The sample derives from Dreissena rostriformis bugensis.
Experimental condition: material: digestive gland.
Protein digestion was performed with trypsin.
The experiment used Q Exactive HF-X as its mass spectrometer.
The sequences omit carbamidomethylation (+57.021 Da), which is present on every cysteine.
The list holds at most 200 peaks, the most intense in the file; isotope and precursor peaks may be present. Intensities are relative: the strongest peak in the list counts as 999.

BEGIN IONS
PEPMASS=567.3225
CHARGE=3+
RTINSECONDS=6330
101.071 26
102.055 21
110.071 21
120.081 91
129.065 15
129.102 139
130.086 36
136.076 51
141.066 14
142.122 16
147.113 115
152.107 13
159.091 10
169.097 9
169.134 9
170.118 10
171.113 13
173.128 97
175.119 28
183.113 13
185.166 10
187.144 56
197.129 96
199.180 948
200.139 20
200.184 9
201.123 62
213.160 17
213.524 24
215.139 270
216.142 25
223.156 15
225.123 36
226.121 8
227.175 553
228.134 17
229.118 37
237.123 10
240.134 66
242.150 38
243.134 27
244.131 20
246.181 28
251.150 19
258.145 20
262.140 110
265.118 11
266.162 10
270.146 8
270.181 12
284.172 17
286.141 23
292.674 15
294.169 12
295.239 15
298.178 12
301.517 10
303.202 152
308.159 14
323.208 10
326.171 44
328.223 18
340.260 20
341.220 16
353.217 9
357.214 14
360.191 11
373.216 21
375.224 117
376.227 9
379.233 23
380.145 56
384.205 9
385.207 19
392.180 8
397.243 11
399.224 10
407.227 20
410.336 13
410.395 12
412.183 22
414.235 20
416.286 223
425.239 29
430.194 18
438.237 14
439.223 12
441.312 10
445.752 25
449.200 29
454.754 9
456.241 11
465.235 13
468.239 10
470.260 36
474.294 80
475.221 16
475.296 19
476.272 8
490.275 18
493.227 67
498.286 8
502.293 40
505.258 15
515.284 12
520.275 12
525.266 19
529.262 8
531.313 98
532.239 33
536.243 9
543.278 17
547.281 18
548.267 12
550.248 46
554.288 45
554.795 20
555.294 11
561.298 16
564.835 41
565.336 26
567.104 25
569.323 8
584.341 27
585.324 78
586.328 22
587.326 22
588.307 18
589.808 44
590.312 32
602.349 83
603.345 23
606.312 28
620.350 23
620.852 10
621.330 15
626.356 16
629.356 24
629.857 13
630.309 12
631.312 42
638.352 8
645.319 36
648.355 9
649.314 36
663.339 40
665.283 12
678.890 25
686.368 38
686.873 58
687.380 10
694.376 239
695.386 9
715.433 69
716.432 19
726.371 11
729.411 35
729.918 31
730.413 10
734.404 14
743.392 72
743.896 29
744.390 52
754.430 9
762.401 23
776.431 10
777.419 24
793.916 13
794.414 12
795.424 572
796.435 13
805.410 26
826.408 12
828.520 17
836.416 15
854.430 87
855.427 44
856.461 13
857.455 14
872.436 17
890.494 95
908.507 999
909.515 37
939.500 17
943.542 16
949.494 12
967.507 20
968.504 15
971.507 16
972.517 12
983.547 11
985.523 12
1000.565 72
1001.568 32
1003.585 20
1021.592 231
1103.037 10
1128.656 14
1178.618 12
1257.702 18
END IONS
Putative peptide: ELTVEKGDILQVLDK, near certain, 99%
Modifications: none
Calculated mass: 1698.9404 Da
Precursor mass error: +3.1 ppm
Share of listed intensity explained: 25%
Precursor neutral mass: 1698.946 Da
Matched peaks:
101.07	imm(Q)
102.06	a1
129.10	y1-18
130.09	y1-17
147.11	y1
215.14	a2
216.14	a2 13C
225.12	b2-18
243.13	b2
244.13	y2-18
262.14	y2
286.14	int. GDI
292.67	y5-18^2
326.17	b3-18
341.22	int. LQV
357.21	y3-18
375.22	y3
376.23	y3 13C
399.22	int. GDIL
414.24	int. VEKG
425.24	b4-18
430.19	int. EKGD
456.24	int. QVLD
470.26	int. DILQ
474.29	y4
475.30	y4 13C
554.29	b5-18
555.29	b5-18 13C
564.84	y10^2
565.34	y10^2 13C
584.34	y5-18
585.32	y5-17
586.33	y5-17 13C
602.35	y5
620.35	y11-18^2
620.85	y11-18^2 13C
629.36	y11^2
629.86	y11^2 13C
678.89	y12^2
715.43	y6
716.43	y6 13C
729.41	y13^2
729.92	y13^2 13C
730.41	y13^2 13C2
777.42	b14^2
828.52	y7
854.43	b8-18
855.43	b8-18 13C
872.44	b8
943.54	y8
967.51	b9-18
968.50	b9-18 13C
983.55	y9-17
985.52	b9
1000.57	y9
1001.57	y9 13C
1128.66	y10
1257.70	y11
Probable co-eluting peptide: ILLTYDLGVK, 2+, precursor 567.84. Ions: b2 227.18, y2 246.18, y3 303.20, b3 340.26, y4 416.29, y5 531.31, y6 694.38, y7 795.42, y8 908.51, y9 1021.59